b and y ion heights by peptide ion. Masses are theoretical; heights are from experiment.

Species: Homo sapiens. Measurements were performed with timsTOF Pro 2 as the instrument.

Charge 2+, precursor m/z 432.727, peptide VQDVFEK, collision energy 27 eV
228.134	17	b2
276.155	16	y2
343.161	7	b3
423.224	20	y3
442.230	5	b4
522.292	25	y4
589.298	11	b5
637.319	67	y5
718.341	15	b6
765.378	100	y6

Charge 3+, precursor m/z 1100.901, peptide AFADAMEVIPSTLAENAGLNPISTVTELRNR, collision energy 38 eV
405.177	55	b4
476.214	67	b5
607.254	18	b6
736.297	58	b7
835.365	69	b8
948.450	60	b9
1085.085	64	y20(2+)
1177.127	67	y22(2+)
1233.669	75	y23(2+)
1283.203	100	y24(2+)
1347.725	88	y25(2+)
1506.771	79	b29(2+)

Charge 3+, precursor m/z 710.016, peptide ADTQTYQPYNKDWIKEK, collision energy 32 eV
276.155	26	y2
288.119	23	b3
404.250	32	y3
416.178	29	b4
517.225	60	b5
517.334	10	y4
530.793	23	y8(2+)
612.325	11	y9(2+)
660.851	85	y10(2+)
680.289	23	b6
703.414	41	y5
713.318	34	b12(2+)
724.880	46	y11(2+)
806.412	96	y12(2+)
808.347	23	b7
818.441	14	y6
856.936	100	y13(2+)
920.965	45	y14(2+)
946.536	22	y7
971.489	51	y15(2+)
1029.002	22	y16(2+)
1060.579	30	y8
1223.642	14	y9
1320.695	19	y10

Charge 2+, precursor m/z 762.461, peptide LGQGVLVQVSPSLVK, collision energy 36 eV
246.181	20	y2
299.171	36	b3
356.193	21	b4
359.265	23	y3
446.297	5	y4
455.261	38	b5
543.350	31	y5
568.345	27	b6
630.382	58	y6
667.414	33	b7
729.451	31	y7
795.472	18	b8
857.509	48	y8
894.541	36	b9
956.578	100	y9
981.573	11	b10
1069.662	53	y10
1165.658	21	b12
1168.730	4	y11
1225.751	40	y12
1278.742	4	b13
1410.832	18	y14